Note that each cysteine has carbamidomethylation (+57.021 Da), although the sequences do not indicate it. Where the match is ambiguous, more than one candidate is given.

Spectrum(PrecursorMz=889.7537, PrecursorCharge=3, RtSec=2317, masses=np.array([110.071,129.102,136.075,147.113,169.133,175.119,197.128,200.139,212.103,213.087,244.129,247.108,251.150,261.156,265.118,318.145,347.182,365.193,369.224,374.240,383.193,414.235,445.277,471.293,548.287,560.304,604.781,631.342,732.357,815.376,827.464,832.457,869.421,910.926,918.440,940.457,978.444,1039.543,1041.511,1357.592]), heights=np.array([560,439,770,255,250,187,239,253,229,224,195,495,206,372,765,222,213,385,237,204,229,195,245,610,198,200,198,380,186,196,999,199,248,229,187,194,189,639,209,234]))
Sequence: EYPNFHM[Oxidation]HLSLDQPDPVADAAGVK
Probability: 90%
Mods: oxidation on M7 | Monoisotopic mass: 2666.2435 Da | Error: -1.6 ppm | Matched intensity: 57% | Cleavages seen: 8 of 23 | Protein: Na(+)-translocating NADH-quinone reductase subunit F (nqrF, A0A2A6EE71) | Taxon: Prevotella intermedia
Peak identities: 147.113 = y1 +K | 374.240 = y4 +AGV | 445.277 = y5 +A | 560.304 = y6 +D | 631.342 = y7 +A | 827.464 = y9 +PV | 414.235 = y9(2+) | 1039.543 = y11 +PD | 940.457 = y18(2+) | 129.102 = y1-H2O | 265.118 = a2 | 169.133 = int(PV-CO) | 197.128 = int(PV) | 212.103 = int(PN) | 213.087 = int(PD) | 251.150 = int(HL) | 383.193 = int(DPVA) | 110.071 = imm H | 136.075 = imm Y

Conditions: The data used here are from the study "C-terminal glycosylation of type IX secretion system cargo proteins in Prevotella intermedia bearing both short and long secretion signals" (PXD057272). The origin of the sample is Prevotella intermedia ATCC 25611 = DSM 20706. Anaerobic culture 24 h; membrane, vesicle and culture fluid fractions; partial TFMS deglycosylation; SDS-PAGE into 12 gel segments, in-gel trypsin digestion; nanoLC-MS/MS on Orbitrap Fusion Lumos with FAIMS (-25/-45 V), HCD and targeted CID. Recorded for this sample: strain: ATCC 25611; medium: brain-heart infusion and tryptic soy broth with hemin, vitamin K and cysteine; time: 24 h growth. Proteins were digested with trypsin. The spectra were recorded on Orbitrap Fusion Lumos.